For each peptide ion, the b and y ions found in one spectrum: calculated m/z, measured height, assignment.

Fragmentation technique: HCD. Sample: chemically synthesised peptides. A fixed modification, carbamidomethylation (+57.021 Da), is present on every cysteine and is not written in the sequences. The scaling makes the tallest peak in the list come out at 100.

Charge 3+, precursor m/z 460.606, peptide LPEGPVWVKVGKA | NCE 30
'211.144': 25.0 = b2+
'218.150': 12.5 = y2+
'251.671': 12.5 = y5++
'275.171': 29.2 = y3+
'301.205': 16.7 = y6++
'340.187': 8.3 = b3+
'374.240': 45.8 = y4+
'394.245': 20.8 = y7++
'397.208': 12.5 = b4+
'492.305': 33.3 = y9++
'494.261': 8.3 = b5+
'502.335': 83.3 = y5+
'520.816': 83.3 = y10++
'585.338': 50.0 = y11++
'593.329': 16.7 = b6+
'601.403': 70.9 = y6+
'633.864': 100.0 = y12++
'779.409': 4.2 = b7+
'787.482': 58.3 = y7+
'886.551': 8.3 = y8+
'983.604': 4.2 = y9+
'1040.625': 16.7 = y10+

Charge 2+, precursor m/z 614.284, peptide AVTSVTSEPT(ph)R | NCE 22
'171.113': 22.0 = b2+
'175.119': 5.0 = y1+
'272.160': 16.0 = b3+
'359.193': 9.0 = b4+
'435.192': 3.0 = y7++
'453.186': 19.0 = y3+
'458.261': 17.0 = b5+
'529.232': 44.0 = y9++
'559.309': 12.0 = b6+
'646.341': 2.0 = b7+
'669.260': 30.0 = y5+
'770.308': 100.0 = y6+
'775.383': 3.0 = b8+
'869.376': 20.0 = y7+
'956.408': 27.0 = y8+
'1057.456': 38.0 = y9+

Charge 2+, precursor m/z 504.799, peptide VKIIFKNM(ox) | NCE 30
'166.053': 8.0 = y1+
'228.171': 62.0 = b2+
'280.096': 21.0 = y2+
'341.255': 32.0 = b3+
'408.191': 28.0 = y3+
'454.339': 5.0 = b4+
'455.265': 51.0 = y7++
'555.260': 62.0 = y4+
'668.344': 70.0 = y5+
'781.428': 100.0 = y6+
'909.523': 2.0 = y7+

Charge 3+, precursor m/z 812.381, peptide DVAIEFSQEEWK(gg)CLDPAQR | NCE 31
'175.119': 10.0 = y1+
'215.103': 52.0 = b2+
'286.140': 62.0 = b3+
'303.178': 5.0 = y2+
'399.224': 8.0 = b4+
'471.267': 100.0 = y4+
'528.266': 3.0 = b5+
'551.277': 7.0 = y8++
'586.294': 20.0 = y5+
'644.317': 5.0 = y9++
'699.378': 11.0 = y6+
'773.359': 3.0 = y11++
'837.389': 3.0 = y12++
'859.409': 37.0 = y7+
'880.905': 12.0 = y13++
'954.439': 12.0 = y14++
'1018.960': 15.0 = y15++
'1019.468': 18.0 = b9+
'1075.502': 5.0 = y16++
'1101.547': 16.0 = y8+
'1111.021': 5.0 = y17++
'1287.626': 10.0 = y9+
'1416.669': 7.0 = y10+
'1545.711': 5.0 = y11+

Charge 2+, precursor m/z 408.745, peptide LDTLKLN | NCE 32
'133.061': 21.0 = y1+
'229.118': 76.0 = b2+
'246.145': 15.0 = y2+
'330.166': 24.0 = b3+
'374.240': 100.0 = y3+
'443.250': 3.0 = b4+
'487.324': 27.0 = y4+
'571.345': 77.0 = b5+
'588.372': 42.0 = y5+
'703.398': 40.0 = y6+